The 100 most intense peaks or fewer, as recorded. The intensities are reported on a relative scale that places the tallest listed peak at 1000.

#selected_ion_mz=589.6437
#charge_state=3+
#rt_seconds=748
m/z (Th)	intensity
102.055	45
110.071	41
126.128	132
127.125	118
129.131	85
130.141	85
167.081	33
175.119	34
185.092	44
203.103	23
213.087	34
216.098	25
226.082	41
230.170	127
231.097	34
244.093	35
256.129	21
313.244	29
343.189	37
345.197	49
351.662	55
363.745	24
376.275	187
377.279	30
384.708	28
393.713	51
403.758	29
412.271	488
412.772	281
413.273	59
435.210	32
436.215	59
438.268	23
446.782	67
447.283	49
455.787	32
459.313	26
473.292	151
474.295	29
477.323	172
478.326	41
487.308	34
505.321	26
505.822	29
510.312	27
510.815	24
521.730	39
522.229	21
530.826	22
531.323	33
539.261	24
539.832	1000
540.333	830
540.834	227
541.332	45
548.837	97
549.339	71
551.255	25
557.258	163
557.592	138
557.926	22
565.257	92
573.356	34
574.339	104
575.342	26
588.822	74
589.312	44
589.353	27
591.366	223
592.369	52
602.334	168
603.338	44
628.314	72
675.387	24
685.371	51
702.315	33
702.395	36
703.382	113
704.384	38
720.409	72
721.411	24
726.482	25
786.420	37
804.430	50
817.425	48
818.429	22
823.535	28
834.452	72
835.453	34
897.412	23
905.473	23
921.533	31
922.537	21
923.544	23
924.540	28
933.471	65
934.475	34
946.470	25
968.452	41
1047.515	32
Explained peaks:
* 376.28 = y1 +K[+229.1629]
* 477.32 = y2 +T
* 591.37 = y3 +N
* 720.41 = y4 +E
* 834.45 = y5 +N
* 473.29 = b2 +DK[+229.1629]
* 602.33 = b3 +E
* 703.38 = b4 +T
* 804.43 = b5 +T
* 933.47 = b6 +E
* 1047.52 = b7 +N
* 459.31 = y2-H2O
* 573.36 = y3-H2O
* 702.40 = y4-H2O
* 817.43 = y5-NH3
* 946.47 = y6-NH3
* 685.37 = b4-H2O
* 343.19 = b4-H2O(2+)
* 786.42 = b5-H2O
* 393.71 = b5-H2O(2+)
* 574.34 = a3
* 675.39 = a4
* 905.47 = a6
* 102.06 = immonium E
* 230.17 = intact tag
* 126.13 = reporter ion
* 127.13 = reporter ion
* 129.13 = reporter ion
* 130.14 = reporter ion
* 377.28 = y1 iso1
* 474.30 = b2 iso1
* 478.33 = y2 iso1
* 575.34 = a3 iso1
* 592.37 = y3 iso1
* 603.34 = b3 iso1
* 704.38 = b4 iso1
* 721.41 = y4 iso1
* 818.43 = y5-NH3 iso1
* 835.45 = y5 iso1
* 934.48 = b6 iso1
Possible peptides:
* DK[+229.1629]ETTENENTK[+229.1629] - high, 99%
Modifications: a TMT 6/10/11-plex tag on K2 and a TMT 6/10/11-plex tag on K11
Calculated mass: 1765.9100 Da
Precursor error: -0.4 ppm
Intensity explained: 35%
Bonds covered: 9 of 10
Protein: Secretogranin-1 (CHGB, P05060)
Position in protein: 70-80
Residues the ladder does not order: D1-K2

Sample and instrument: Sampled organism(s): Homo sapiens. Sample conditions: material: pituitary tumour tissue; clinical group: non-functioning pituitary tumour; extract: TiO2 phosphopeptide enrichment; tmt channels: non-invasive/non-recurrent (126), invasive (127, 129), recurrent (130); fraction: bRPLC fraction 5. The peptides come from proteins digested with trypsin. Instrument: LTQ Orbitrap; fragmentation: HCD.